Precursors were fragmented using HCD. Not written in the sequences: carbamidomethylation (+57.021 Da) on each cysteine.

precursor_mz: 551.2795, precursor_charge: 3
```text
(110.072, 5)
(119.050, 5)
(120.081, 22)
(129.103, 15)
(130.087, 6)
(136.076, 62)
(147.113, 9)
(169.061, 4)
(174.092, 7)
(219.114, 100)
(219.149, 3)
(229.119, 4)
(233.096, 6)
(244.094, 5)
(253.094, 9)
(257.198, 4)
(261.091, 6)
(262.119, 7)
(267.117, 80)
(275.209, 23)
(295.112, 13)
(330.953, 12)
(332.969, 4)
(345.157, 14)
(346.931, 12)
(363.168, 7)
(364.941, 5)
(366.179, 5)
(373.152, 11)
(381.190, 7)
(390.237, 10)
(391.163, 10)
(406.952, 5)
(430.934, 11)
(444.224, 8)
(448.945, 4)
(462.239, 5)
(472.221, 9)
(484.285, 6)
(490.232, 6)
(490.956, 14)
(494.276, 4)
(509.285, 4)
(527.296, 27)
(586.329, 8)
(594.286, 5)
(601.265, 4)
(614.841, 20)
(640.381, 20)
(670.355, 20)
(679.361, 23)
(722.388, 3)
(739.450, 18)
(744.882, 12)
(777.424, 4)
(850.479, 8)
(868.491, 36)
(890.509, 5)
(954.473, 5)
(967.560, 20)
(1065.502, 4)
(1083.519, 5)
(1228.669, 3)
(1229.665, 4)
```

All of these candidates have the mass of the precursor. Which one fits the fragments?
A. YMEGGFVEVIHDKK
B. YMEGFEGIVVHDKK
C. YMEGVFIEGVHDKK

YMEGGFVEVIHDKK, candidate A. Matched ions (b and y): 15 for A, 10 for B and 10 for C.

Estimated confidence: almost certain, 99%
Peaks accounted for:
m/z 147.113: y1
m/z 275.209: y2
m/z 390.237: y3
m/z 527.296: y4
m/z 640.381: y5
m/z 739.450: y6
m/z 868.491: y7
m/z 967.560: y8
m/z 484.285: y8^2
m/z 586.329: y10^2
m/z 1228.669: y11
m/z 614.841: y11^2
m/z 679.361: y12^2
m/z 744.882: y13^2
m/z 295.112: b2
m/z 129.103: y1-H2O
m/z 130.087: y1-NH3
m/z 257.198: y2-H2O
m/z 509.285: y4-H2O
m/z 850.479: y7-H2O
m/z 670.355: y12-H2O^2
m/z 267.117: a2
m/z 229.119: internal-VE
m/z 233.096: internal-ME-CO
m/z 244.094: internal-EGG
m/z 253.094: internal-HD
m/z 261.091: internal-ME
m/z 262.119: internal-GGF
m/z 366.179: internal-IHD
m/z 381.190: internal-HDK
m/z 391.163: internal-EGGF
m/z 494.276: internal-IHDK
m/z 110.072: Imm-H
m/z 120.081: Imm-F
m/z 136.076: Imm-Y
m/z 1229.665: y11 M+1